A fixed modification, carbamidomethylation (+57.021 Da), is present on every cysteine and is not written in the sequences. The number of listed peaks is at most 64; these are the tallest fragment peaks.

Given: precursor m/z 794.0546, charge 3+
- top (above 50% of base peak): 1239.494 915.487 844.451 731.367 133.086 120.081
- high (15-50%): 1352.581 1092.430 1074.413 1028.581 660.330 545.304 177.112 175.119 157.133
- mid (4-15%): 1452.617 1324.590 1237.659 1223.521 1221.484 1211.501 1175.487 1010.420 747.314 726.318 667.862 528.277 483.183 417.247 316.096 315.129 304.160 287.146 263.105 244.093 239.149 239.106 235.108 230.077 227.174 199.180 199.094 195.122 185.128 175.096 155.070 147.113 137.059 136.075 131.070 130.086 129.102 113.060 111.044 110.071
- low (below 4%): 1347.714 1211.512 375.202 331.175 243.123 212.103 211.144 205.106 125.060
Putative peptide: EGM(+15.99)YLHTEDFLLAIADQLER, 99%
PTMs: oxidation on M3; Chemical formula: C105H162N26O35S; Calculated mass: 2379.1417 Da; Residues whose order the peaks leave open: E1-H6, T7-D9
Interpreted peaks:
y1 175.12
y2 304.16
y3 417.25
y4 545.30
y5 660.33
y6 731.37
y7 844.45
y8 915.49
y9 1028.58
b6 747.31
b9 1092.43
b10 1239.49
b11 1352.58
y4-NH3 528.28
b3-H2O 316.10
b9-H2O 1074.41
b10-H2O 1221.48
a10 1211.50
a11 1324.59
internal LA-CO 157.13
internal LA 185.13
internal LL-CO 199.18
internal LL 227.17
internal DQ 244.09
internal ADQ 315.13
internal HTED 483.18
immonium H 110.07
immonium F 120.08
immonium Y 136.08

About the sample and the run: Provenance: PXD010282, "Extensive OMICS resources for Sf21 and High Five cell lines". The study covers Spodoptera frugiperda and Trichoplusia ni. Conditions of this sample: strain: Sf21; material: cells; extract: tryptic peptides, high pH reversed-phase prefractionated; method: MaxQuant Andromeda peak list, HCD FTMS. Digestion: trypsin. Note that fragments of known charge are reported as if singly charged.